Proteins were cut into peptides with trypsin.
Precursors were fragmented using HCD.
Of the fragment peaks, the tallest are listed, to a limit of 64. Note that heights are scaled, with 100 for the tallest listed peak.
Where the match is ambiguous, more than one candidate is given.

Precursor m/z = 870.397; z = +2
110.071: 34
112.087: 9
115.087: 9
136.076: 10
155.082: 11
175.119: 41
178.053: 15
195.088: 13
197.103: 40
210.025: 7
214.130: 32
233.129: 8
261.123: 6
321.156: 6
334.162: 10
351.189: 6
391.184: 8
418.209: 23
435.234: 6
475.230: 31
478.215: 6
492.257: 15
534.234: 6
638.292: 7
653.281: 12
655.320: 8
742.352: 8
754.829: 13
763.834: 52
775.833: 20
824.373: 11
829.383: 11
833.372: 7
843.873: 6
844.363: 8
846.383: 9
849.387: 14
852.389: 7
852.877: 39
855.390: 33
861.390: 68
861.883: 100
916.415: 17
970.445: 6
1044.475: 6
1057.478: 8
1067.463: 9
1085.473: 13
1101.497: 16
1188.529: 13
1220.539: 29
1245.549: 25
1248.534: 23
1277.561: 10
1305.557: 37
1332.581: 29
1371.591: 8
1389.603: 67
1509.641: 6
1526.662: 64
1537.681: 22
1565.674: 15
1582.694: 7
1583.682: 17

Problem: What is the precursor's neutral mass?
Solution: The expression (m/z − 1.00728) × 2 evaluates to 1738.779 Da.

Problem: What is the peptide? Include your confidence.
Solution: GRHGSGSGQSSSYGPYR
Certainty: 99%

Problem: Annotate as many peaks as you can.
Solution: 861.883 [precursor-NH3^2] | 861.390 [precursor-H2O^2] | 1389.603 [y14] | 1526.662 [y15] | 763.834 [y15^2] | 175.119 [y1] | 197.103 [b2-NH3] | 1305.557 [b14] | 110.071 [immonium H] | 214.130 [b2] | 475.230 [y4-NH3] | 1332.581 [y13] | 1220.539 [a13] | 1245.549 [y12] | 418.209 [y3-NH3] | 1248.534 [b13] | 1537.681 [a16] | 916.415 [y8] | 1101.497 [y10] | 1565.674 [b16] | 492.257 [y4] | 1188.529 [y11] | 195.088 [internal HG] | 754.829 [y15-H2O^2] | 1085.473 [b12] | 653.281 [b14^2] | 824.373 [b9] | 829.383 [y7] | 155.082 [internal GP] | 334.162 [b3-NH3] | 136.076 [immonium Y] | 1277.561 [a14] | 1067.463 [b12-H2O] | 112.087 [immonium R-NH3] | 742.352 [y6] | 1371.591 [y14-H2O] | 391.184 [b4-NH3] | 233.129 [internal PY-CO] | 655.320 [y5] | 1057.478 [a12] | 638.292 [y5-NH3] | 833.372 [y16-NH3^2] | 534.234 [b12-H2O^2] | 261.123 [internal PY] | 351.189 [b3] | 478.215 [b5-NH3] | 321.156 [y2-NH3] | 1044.475 [y9] | 1509.641 [y15-NH3] | 435.234 [y3]

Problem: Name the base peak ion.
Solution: mz=861.883; ion=precursor-NH3^2; description=the whole peptide after loss of ammonia